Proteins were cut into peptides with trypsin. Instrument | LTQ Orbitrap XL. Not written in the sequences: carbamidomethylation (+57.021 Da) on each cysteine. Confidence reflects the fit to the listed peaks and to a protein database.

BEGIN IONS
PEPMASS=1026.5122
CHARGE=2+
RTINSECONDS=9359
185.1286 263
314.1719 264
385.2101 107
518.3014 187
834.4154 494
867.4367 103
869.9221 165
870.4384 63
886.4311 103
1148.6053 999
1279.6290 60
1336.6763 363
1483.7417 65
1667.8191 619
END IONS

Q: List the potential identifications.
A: LAEAPSFGMPALAYDKQSR
Confidence: 99%

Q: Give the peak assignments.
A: 518.3014 y4; 867.4367 y7; 1148.6053 y10; 1279.6290 y11; 1336.6763 y12; 1483.7417 y13; 1667.8191 y15; 834.4154 y15²⁺; 869.9221 y16²⁺; 185.1286 b2; 314.1719 b3; 385.2101 b4

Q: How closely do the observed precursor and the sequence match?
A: Against the calculated m/z of 1026.5146, the error is -2.3 ppm.

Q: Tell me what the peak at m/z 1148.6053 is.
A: m/z: 1148.6053 | Ion: y10 | Description: the last 10 residues (PALAYDKQSR), charge 1+

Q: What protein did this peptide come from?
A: Uncharacterized protein PP_0002 (PP_0002, P0A149), residues 219 to 237.

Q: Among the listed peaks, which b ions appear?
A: b2, b3 and b4.